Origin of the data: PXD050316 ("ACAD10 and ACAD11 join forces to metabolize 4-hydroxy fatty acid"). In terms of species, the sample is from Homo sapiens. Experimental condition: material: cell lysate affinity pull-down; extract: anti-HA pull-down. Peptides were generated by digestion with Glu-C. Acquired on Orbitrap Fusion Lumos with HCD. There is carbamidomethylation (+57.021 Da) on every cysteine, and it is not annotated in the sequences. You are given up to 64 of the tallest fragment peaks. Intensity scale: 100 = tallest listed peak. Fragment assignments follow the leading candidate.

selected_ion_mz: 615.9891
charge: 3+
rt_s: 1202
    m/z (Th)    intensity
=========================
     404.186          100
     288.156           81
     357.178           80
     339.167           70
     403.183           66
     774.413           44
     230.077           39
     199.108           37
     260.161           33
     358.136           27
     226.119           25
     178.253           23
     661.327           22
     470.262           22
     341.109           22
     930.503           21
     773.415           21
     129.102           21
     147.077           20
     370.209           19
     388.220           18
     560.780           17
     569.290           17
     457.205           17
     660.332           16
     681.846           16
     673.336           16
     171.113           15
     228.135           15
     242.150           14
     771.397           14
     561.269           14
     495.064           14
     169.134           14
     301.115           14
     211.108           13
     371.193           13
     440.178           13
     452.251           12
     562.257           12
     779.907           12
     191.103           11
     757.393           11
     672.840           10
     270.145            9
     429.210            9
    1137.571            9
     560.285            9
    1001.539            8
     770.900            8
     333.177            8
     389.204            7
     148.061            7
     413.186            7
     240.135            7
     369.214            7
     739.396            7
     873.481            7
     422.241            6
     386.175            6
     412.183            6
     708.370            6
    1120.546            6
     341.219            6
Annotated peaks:
| m/z | ion |
|---|---|
| 191.10 | y2+ +TA |
| 288.16 | y3+ +P |
| 1137.57 | b11+ |
| 569.29 | b11++ |
| 681.85 | b13++ +PQ |
| 779.91 | b15++ +PV |
| 270.15 | y3-H2O+ |
| 369.21 | y4-H2O+ |
| 240.14 | b2-NH3+ |
| 708.37 | b7-NH3+ |
| 1120.55 | b11-NH3+ |
| 560.29 | b11-H2O++ |
| 560.78 | b11-NH3++ |
| 672.84 | b13-H2O++ |
| 673.34 | b13-NH3++ |
| 770.90 | b15-H2O++ |
| 771.40 | b15-NH3++ |
Peptide candidates:
- QKGGKPEPPAM(+15.99)PQPVPTA, 0.60
- none of these, 0.40
Measured neutral mass: 1844.945 Da